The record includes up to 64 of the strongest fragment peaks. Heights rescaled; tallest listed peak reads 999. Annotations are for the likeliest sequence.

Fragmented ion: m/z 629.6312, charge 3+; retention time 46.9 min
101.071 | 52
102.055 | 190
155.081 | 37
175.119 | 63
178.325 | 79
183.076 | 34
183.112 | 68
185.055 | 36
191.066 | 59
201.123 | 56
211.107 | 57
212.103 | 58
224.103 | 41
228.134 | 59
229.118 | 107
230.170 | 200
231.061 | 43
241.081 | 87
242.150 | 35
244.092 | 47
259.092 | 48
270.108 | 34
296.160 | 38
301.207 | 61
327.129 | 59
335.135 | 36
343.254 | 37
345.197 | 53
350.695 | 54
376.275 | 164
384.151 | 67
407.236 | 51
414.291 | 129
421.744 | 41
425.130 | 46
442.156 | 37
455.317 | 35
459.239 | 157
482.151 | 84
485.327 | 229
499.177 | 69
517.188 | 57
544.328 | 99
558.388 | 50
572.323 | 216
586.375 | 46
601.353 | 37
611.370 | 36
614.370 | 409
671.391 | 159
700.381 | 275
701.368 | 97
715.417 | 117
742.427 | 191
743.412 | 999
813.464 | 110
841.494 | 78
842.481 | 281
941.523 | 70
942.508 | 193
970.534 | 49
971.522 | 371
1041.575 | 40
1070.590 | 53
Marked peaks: 191.07 y2; 517.19 y5; 301.21 b1; 414.29 b2; 485.33 b3; 614.37 b4; 743.41 b5; 842.48 b6; 971.52 b7; 1070.59 b8; 499.18 y5-H2O; 586.38 a4; 715.42 a5; 270.11 internal-DGP; 327.13 internal-PND; 384.15 internal-DGPN; 442.16 internal-PNDD; 101.07 immonium Q; 102.06 immonium E; 230.17 intact tag
Top candidate: [TMT6plex]-ALAEEVEVQDGPNDDG (prob. 0.99)
Calculated monoisotopic mass: 1885.8744 Da; Precursor error: -1.4 ppm; Intensity explained: 50%; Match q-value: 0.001; Termini: one end was not made by the enzyme; Residues the ladder does not order: Q9-G11, P12-D14, D15-G16

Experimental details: Source species: Mus musculus. Experimental condition: strain: C57BL/6J; material: quadriceps muscle; extract: TiO2 phosphopeptide enrichment (acetyl-lysine flow-through); sex: female; mixed groups: young, aged, aged + Corylin, pooled reference. Protease used: trypsin. Analysis was carried out on Orbitrap Fusion Lumos.